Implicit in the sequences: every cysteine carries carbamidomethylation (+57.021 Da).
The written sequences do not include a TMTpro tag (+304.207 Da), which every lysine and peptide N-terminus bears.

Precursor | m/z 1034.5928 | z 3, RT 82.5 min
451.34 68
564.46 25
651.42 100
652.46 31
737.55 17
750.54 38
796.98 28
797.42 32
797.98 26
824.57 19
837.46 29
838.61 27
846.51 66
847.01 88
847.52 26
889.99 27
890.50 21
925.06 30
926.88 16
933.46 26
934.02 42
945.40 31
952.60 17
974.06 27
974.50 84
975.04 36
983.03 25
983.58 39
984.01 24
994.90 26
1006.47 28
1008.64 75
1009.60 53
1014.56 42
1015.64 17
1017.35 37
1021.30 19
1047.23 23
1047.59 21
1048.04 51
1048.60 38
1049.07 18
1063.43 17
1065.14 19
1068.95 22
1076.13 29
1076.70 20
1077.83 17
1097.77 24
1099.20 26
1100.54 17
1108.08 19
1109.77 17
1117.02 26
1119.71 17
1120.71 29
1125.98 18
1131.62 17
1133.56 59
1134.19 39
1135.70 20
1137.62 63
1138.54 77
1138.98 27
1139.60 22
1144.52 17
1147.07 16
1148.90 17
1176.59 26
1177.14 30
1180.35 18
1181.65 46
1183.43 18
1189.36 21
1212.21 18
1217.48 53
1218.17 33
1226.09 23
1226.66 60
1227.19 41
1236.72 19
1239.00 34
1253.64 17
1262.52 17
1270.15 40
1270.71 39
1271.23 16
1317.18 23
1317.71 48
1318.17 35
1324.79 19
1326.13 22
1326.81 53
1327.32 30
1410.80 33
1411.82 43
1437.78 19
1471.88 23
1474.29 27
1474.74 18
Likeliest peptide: KSPIFGPQEVSSVEGNSVSIK (99%)
Modifications: only the fixed ones | Chemical formula: C120[13C]21H232N28[15N]6O42 | Calculated monoisotopic mass: 3100.7590 Da | Mass error: -0.8 ppm | Intensity explained: 36% | Bonds covered: 15 of 20 | Protein match: Polymeric immunoglobulin receptor (PIGR, F6WY82) | Position in protein: 19-39 | Termini: one end was not made by the enzyme
Fragment assignments: 451.34 (y_1), 564.46 (y_2), 651.42 (y_3), 652.46 (y_3 isotope), 737.55 (b_1), 750.54 (y_4), 796.98 (b_9^2+), 824.57 (b_2), 837.46 (y_5 or b_10-H2O^2+), 846.51 (b_10^2+), 889.99 (b_11^2+), 934.02 (b_12^2+), 974.06 (b_13-H2O^2+), 983.03 (b_13^2+), 1008.64 (y_7), 1009.60 (y_7 isotope), 1048.04 (b_14^2+), 1076.13 (b_15^2+), 1133.56 (b_16^2+), 1137.62 (y_8), 1177.14 (b_17^2+), 1181.65 (b_5), 1183.43 (y_20^2+), 1226.66 (b_18^2+), 1236.72 (y_9), 1270.15 (b_19^2+), 1326.13 (b_20^2+), 1410.80 (y_11)

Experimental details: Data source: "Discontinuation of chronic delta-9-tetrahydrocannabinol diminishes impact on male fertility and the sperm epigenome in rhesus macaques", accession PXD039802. The analysed material came from Macaca mulatta. The digestion used trypsin. Note that the instrument was Orbitrap Fusion. MS2 resolution: low (0.5 m/z tolerance).